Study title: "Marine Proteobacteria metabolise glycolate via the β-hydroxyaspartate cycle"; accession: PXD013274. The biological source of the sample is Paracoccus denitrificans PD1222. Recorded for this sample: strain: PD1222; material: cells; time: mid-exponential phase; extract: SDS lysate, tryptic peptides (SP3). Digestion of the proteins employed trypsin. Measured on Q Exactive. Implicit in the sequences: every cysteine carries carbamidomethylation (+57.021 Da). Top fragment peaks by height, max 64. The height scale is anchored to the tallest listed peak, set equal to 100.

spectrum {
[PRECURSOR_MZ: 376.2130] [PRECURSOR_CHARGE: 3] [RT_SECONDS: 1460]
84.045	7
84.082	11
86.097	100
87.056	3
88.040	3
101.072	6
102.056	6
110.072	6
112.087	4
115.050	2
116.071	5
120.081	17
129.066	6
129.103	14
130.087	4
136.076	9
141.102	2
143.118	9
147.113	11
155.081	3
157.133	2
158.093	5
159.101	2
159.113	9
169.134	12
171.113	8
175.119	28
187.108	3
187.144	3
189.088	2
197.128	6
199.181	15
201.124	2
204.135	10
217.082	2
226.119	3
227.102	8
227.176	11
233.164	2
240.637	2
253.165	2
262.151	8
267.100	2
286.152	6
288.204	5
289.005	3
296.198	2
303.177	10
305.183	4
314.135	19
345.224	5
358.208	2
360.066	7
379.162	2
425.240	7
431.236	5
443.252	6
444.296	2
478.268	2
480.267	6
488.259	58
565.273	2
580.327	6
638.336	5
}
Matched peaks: y1 +R = 175.119, y2 +Q = 303.177, y4 +GA = 431.236, y5 +G = 488.259, b2 +II = 227.176, b4 +SE = 443.252, y1-NH3 = 158.093, y2-NH3 = 286.152, b3-H2O = 296.198, b4-H2O = 425.240, a2 = 199.181, int(GG-CO) = 87.056, int(GG) = 115.050, int(GA) = 129.066, int(PV-CO) = 169.134, int(SE-CO) = 189.088, int(PV) = 197.128, int(IS) = 201.124, int(SE) = 217.082, int(EP) = 227.102, int(SEP) = 314.135, immonium E-H2O = 84.045, immonium L/I = 86.097, immonium Q = 101.072, immonium E = 102.056, immonium R-NH3 = 112.087
Sequence: IISEPVGGAQR
Certainty: 99%
Bond coverage: 6 of 10 | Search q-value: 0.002 | From protein: Acetyl-coenzyme A carboxylase carboxyl transferase subunit alpha (accA, A1B4I6) | Position in protein: 263-273 | Species: Paracoccus denitrificans | Measured neutral mass: 1125.617 Da | Residues the ladder does not order: S3-E4, P5-V6, G8-A9